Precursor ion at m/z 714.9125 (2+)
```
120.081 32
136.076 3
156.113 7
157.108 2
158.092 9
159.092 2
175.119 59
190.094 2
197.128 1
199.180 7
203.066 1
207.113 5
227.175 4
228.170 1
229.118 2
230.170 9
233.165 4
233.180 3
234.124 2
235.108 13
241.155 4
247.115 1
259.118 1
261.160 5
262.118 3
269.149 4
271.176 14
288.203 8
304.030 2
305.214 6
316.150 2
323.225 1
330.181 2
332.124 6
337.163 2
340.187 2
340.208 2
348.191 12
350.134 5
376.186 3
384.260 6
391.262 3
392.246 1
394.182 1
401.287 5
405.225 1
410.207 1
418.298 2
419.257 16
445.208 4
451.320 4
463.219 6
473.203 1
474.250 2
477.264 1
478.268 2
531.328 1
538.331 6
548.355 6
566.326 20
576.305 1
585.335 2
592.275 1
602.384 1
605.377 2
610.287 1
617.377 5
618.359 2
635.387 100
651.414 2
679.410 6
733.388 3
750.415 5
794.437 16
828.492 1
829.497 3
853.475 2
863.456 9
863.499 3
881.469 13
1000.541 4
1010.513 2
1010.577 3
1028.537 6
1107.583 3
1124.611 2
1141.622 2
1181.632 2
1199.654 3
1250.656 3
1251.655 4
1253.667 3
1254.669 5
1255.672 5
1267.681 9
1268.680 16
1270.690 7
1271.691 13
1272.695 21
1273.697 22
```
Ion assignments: 175.119 [y1], 288.203 [y2], 401.287 [y3], 548.355 [y4], 635.387 [y5], 750.415 [y6], 863.499 [y7], 419.257 [b1], 566.326 [b2], 679.410 [b3], 794.437 [b4], 881.469 [b5], 1028.537 [b6], 1141.622 [b7], 157.108 [y1-H2O], 158.092 [y1-NH3], 271.176 [y2-NH3], 384.260 [y3-NH3], 531.328 [y4-NH3], 617.377 [y5-H2O], 618.359 [y5-NH3], 733.388 [y6-NH3], 863.456 [b5-H2O], 391.262 [a1], 538.331 [a2], 651.414 [a3], 853.475 [a5], 1000.541 [a6], 199.180 [int(LI-CO)], 203.066 [int(DS)], 207.113 [int(SF-CO)], 227.175 [int(LI)], 229.118 [int(ID)], 233.165 [int(FI-CO)], 235.108 [int(SF)], 261.160 [int(FI)], 316.150 [int(IDS)], 330.181 [int(SFL-H2O)], 332.124 [int(DSF-H2O)], 348.191 [int(SFL)], 350.134 [int(DSF)], 376.186 [int(FID)], 463.219 [int(FIDS)], 120.081 [imm. F], 305.214 [whole tag]
Peptide candidates: {"[+304.2071]-NFIDSFLIR": "very strong"}
Elemental formula: C61[13C]7H106N14[15N]2O17
Theoretical neutral mass: 1427.8097 Da
Intensity explained: 68%
Cleavages seen: 8 of 8
Neutral mass: 1427.810 Da
Residues whose order the peaks leave open: none

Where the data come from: Organism of origin: Rattus norvegicus. Experimental condition: strain: Wistar (RjHan:WI), male; material: liver; fraction: 1. Proteins were cut into peptides with trypsin. The measurements used Q Exactive HF as the mass spectrometer and HCD for fragmentation.